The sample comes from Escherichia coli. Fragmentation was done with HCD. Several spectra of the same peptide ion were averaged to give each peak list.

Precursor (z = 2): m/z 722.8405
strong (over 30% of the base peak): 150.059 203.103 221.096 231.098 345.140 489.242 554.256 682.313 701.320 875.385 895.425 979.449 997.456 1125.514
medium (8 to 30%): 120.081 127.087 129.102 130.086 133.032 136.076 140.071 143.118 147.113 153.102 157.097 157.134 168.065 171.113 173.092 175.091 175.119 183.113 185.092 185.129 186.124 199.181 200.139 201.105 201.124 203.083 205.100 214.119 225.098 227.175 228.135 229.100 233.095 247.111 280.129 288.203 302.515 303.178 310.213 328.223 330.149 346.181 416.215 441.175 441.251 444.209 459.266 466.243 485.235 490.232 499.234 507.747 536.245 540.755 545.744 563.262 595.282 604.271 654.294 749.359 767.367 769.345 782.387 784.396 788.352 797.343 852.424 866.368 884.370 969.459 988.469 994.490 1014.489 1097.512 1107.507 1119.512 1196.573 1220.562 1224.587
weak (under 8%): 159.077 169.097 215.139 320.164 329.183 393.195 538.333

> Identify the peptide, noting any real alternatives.
1. TENVSEHSLQVAM	99%

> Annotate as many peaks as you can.
150.059 [y1]; 221.096 [y2]; 320.164 [y3]; 231.098 [b2]; 345.140 [b3]; 444.209 [b4]; 797.343 [b7]; 884.370 [b8]; 997.456 [b9]; 499.234 [b9++]; 1125.514 [b10]; 563.262 [b10++]; 1224.587 [b11]; 203.083 [y2-H2O]; 1196.573 [y11-H2O]; 866.368 [b8-H2O]; 979.449 [b9-H2O]; 490.232 [b9-H2O++]; 1107.507 [b10-H2O]; 554.256 [b10-H2O++]; 203.103 [a2]; 416.215 [a4]; 769.345 [a7]; 969.459 [a9]; 1097.512 [a10]; 143.118 [VA-CO internal]; 171.113 [VA internal]; 183.113 [SL-H2O internal]; 186.124 [NV-CO internal]; 200.139 [QV-CO internal]; 201.124 [SL internal]; 214.119 [NV internal]; 225.098 [HS internal]; 228.135 [QV internal]; 329.183 [SLQ internal]; 441.175 [SEHS internal]; 466.243 [HSLQ internal]

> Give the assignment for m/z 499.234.
It is b9++ at m/z 499.234: the first 9 residues (TENVSEHSL), charge 2+.